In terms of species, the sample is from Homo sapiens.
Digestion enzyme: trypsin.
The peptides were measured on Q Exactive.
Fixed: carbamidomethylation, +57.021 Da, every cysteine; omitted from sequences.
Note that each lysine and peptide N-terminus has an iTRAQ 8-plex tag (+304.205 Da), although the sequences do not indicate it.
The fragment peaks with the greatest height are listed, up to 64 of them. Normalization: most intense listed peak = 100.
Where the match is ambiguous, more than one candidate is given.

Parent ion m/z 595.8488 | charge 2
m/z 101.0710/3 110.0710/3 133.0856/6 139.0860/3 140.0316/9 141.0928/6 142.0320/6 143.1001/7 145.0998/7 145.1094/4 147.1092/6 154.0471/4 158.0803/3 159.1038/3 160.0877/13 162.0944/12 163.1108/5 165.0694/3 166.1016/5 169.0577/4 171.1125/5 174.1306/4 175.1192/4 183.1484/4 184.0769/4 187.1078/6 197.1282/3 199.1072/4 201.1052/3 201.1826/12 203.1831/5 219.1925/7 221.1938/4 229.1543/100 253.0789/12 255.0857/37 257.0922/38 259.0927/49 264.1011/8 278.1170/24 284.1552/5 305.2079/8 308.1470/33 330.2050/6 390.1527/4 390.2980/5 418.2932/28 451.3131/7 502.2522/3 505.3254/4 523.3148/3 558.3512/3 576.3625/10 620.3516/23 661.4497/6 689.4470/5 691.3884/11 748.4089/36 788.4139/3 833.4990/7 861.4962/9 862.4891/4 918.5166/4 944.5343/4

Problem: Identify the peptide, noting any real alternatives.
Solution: LSDAGITPL [0.99]

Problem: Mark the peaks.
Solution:
229.15: y(2)
305.21: tag ion
390.30: a(1)
418.29: b(1)
505.33: b(2)
620.35: b(3)
691.39: b(4)
748.41: b(5)
833.50: a(6)
861.50: b(6)
944.53: b(7)-H2O